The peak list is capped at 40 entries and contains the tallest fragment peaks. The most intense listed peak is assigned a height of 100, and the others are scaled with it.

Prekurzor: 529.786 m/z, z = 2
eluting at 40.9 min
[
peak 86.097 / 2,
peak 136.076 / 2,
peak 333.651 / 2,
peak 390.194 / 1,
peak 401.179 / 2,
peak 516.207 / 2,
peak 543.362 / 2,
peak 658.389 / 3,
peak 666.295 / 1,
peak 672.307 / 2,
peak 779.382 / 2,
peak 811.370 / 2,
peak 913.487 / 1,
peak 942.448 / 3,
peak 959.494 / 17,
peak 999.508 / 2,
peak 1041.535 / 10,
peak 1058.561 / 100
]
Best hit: REDDRVGLV (prob. 90%)
Molecular formula: C43H75N15O16 | Cleavages seen: 3 of 8 | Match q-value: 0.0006 | Protein match: Cation-independent mannose-6-phosphate receptor (IGF2R, P11717) | Measured neutral mass: 1057.557 Da | Residues whose order the peaks leave open: R1-D3, V6-V9
Fragment matches: 1058.561 [precursor], 658.389 [y6], 401.179 [b3], 86.097 [L/I immonium], 811.370 [b7-17], 543.362 [y5], 516.207 [b4], 672.307 [b5]

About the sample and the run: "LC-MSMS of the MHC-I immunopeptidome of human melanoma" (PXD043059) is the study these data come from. The sample under study is from Homo sapiens. Recorded for this sample: extract: MHC class I immunoprecipitated peptides. The peptides under study were measured in the absence of a protease digestion step. The experiment used orbitrap as its mass spectrometer.